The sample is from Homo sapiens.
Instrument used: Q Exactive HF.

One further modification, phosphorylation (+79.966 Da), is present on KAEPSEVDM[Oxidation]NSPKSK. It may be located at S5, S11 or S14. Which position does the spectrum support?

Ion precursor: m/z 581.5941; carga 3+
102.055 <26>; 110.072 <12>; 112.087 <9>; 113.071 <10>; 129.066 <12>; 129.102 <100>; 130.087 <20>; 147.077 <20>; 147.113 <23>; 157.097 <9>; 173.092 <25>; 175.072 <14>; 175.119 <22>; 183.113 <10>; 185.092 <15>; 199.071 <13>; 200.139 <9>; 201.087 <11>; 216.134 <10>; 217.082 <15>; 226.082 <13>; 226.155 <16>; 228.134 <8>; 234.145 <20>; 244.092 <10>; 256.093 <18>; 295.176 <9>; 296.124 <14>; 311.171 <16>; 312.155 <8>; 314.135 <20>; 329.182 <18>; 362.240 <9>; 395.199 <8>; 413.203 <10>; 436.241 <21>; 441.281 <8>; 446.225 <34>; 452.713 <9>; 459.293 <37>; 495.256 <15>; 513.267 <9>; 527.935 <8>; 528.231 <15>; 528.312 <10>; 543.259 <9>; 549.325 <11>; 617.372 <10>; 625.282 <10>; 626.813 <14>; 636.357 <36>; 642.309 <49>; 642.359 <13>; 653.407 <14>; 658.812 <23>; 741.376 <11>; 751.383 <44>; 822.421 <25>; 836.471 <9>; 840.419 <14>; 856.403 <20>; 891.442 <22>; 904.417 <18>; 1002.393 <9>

Putting the modification on S11 matches y2 at 234.145, y3 at 362.240 and y4 at 459.293; putting it on S14 does not. There is a fit between b6 at 642.309, b7 at 741.376 and b8 at 856.403 and S11, and none between b6 at 642.309, b7 at 741.376 and b8 at 856.403 and S5. The modification is located at S11, i.e. KAEPSEVDM[Oxidation]NS[Phospho]PKSK.

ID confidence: secure
Fragment annotation:
102.055  imm(E)
129.102  y1-H2O
130.087  y1-NH3
147.113  y1
183.113  b2-NH3
200.139  b2
216.134  y2-H2O
234.145  y2
296.124  internal EPS-H2O
311.171  b3-H2O
312.155  b3-NH3
314.135  internal EPS
329.182  b3
362.240  y3
395.199  y7-H3PO4++
413.203  internal PSEV
441.281  y4-H2O
452.713  y8-H3PO4++
459.293  y4
495.256  b5-H2O
513.267  b5
528.231  internal PSEVD
528.312  y5-H3PO4
625.282  b6-NH3
642.309  b6
642.359  y6-H3PO4
658.812  y12-H3PO4++
741.376  b7
856.403  b8
904.417  y8-H3PO4
1002.393  y8